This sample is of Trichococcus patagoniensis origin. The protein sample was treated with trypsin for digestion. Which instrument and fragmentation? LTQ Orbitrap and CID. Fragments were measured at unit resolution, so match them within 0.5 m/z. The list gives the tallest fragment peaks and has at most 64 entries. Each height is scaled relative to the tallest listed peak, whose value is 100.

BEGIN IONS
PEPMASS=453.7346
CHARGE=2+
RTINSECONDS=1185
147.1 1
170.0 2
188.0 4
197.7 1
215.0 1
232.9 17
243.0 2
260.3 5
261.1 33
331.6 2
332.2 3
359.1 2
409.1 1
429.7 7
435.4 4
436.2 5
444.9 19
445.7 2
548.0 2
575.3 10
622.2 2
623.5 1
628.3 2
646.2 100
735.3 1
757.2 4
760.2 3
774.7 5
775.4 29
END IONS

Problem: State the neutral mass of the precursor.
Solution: 905.455 Da, which is the difference m/z − 1.00728 multiplied by 2.

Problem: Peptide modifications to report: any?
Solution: Modifications to report: none.

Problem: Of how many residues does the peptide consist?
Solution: 8 amino acid residues.

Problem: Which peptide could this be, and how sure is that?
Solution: MEATDVIK
Confidence: 0.99

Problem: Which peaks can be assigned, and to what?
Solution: 147.1 (y1); 232.9 (a2); 260.3 (y2); 261.1 (b2); 332.2 (b3); 359.1 (y3); 444.9 (parent-H2O++); 575.3 (y5); 646.2 (y6); 757.2 (y7-H2O); 760.2 (b7); 775.4 (y7)

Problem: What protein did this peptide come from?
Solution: Large ribosomal subunit protein uL23 (rplW, A0A2T5IPA0), residues 1 to 8.

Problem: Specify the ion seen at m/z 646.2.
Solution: The ion observed at m/z 646.2 is y6. It represents the last 6 residues (ATDVIK), charge 1+.

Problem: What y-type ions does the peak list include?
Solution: y1, y2, y3, y5, y6 and y7.

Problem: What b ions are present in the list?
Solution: b2, b3 and b7.